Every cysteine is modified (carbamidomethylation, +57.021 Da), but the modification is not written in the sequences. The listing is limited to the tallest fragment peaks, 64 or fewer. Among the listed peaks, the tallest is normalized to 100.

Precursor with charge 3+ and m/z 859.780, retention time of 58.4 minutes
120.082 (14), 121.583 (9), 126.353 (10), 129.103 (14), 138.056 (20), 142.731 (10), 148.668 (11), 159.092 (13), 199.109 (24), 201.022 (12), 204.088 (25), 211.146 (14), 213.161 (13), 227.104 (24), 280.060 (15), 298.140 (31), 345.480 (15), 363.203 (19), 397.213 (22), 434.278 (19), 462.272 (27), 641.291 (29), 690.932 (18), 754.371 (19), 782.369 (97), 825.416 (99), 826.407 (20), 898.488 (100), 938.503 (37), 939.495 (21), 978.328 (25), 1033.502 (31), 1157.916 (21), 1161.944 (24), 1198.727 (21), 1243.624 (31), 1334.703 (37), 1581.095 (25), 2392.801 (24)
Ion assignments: 363.203 y3 +STR; 641.291 y5 +YN[Deamidated]; 754.371 y6 +L; 825.416 y7 +A; 938.503 y8 +L; 1334.703 y12; 898.488 y17++; 782.369 b8; 1033.502 b11 +PPG; 1243.624 b13 +PL; 939.495 y18-NH3++; 199.109 int. PE-CO; 211.146 int. PL; 213.161 int. VL; 227.104 int. PE; 298.140 int. PEA; 397.213 int. PEAV; 462.272 int. PPGPL
Candidates:
* SPPSQGEVPPGPLPEAVLALYN[Deamidated]STR (prob. 90%)
Modifications: deamidation on N22
Formula: C115H181N29O38
Calculated mass: 2576.3122 Da
Cleavages seen: 8 of 24
From protein: Transforming growth factor beta-1 proprotein (TGFB1, P01137)
Residues: 61-85
Organism: Homo sapiens
Neutral mass: 2576.318 Da
Residues whose order the peaks leave open: S1-V8, P9-G11, P12-L13, P14-V17, Y21-N22, S23-R25

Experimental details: Biological source: Homo sapiens. Fragmentation method: HCD.